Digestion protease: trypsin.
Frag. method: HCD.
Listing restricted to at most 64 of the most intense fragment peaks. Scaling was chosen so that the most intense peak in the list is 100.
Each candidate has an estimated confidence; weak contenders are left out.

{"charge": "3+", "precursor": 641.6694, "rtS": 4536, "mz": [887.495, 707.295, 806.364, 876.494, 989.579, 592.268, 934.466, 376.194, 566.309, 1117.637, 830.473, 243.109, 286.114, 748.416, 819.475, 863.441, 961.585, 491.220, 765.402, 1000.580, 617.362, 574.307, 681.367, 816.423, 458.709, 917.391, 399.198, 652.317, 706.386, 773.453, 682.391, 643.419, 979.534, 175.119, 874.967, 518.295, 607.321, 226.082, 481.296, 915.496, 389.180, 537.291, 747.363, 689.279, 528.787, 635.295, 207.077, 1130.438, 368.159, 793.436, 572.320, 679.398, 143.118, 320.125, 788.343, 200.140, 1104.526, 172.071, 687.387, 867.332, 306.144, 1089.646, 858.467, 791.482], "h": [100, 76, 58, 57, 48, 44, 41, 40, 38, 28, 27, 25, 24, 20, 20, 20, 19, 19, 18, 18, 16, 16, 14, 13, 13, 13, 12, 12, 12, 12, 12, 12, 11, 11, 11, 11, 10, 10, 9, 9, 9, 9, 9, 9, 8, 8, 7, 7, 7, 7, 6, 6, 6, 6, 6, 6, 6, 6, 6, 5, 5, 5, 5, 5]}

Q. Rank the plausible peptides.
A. SSYIRVLGIQVDTDGSGR
Confidence: confident, 99%

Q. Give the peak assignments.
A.
  175.12 y1
  376.19 y4
  491.22 y5
  592.27 y6
  707.30 y7
  806.36 y8
  1104.53 y11
  793.44 y15(2+)
  874.97 y16(2+)
  607.32 b5
  706.39 b6
  819.48 b7
  876.49 b8
  989.58 b9
  1117.64 b10
  689.28 y7-H2O
  917.39 y9-NH3
  458.71 y9-H2O(2+)
  320.13 b3-H2O
  765.40 b14-H2O(2+)
  791.48 a7
  961.59 a9
  1089.65 a10

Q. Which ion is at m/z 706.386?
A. The peak at m/z 706.386 is b6: the first 6 residues (SSYIRV), charge 1+.

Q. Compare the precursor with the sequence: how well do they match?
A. Calculation gives m/z 641.6692, hence an error of +0.3 ppm.

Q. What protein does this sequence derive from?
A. DNA replication licensing factor MCM5 (MCM5, P33992), residues 291 to 308.